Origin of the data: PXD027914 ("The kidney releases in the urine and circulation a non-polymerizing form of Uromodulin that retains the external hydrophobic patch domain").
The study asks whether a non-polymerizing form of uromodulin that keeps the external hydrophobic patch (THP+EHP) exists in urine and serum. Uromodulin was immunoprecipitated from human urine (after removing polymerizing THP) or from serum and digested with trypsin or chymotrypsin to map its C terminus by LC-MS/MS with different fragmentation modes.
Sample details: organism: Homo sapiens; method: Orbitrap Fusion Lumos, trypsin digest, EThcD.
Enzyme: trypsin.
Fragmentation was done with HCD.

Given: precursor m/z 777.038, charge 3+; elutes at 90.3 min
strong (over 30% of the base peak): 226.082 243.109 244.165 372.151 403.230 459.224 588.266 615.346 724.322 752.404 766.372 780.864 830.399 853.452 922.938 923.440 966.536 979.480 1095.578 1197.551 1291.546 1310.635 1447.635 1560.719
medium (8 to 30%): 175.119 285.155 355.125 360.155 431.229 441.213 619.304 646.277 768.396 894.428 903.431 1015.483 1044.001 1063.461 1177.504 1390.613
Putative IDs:
1. NQELGGAVLGVNNC(cam)HFTDLDR | confident
Elemental formula: C97H153N31O34S
Theoretical neutral mass: 2328.0917 Da
Explained intensity: 64%
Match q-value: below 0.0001
Observed mass: 2328.092 Da
Order not fixed by the main ion series: N1-Q2, G6-A7, T17-D18, L19-D20
Interpreted peaks: y1 175.12, y3 403.23, y5 619.30, y6 766.37, y7 903.43, y8 1063.46, y9 1177.50, y10 1291.55, y10^2+ 646.28, y11 1390.61, y12 1447.64, y12^2+ 724.32, y13 1560.72, y13^2+ 780.86, y14^2+ 830.40, y16^2+ 894.43, y17^2+ 922.94, y18^2+ 979.48, y19^2+ 1044.00, b2 243.11, b3 372.15, b2-17 226.08, b3-17 355.13, internal GGAV 285.16, y17^2+ isotope 923.44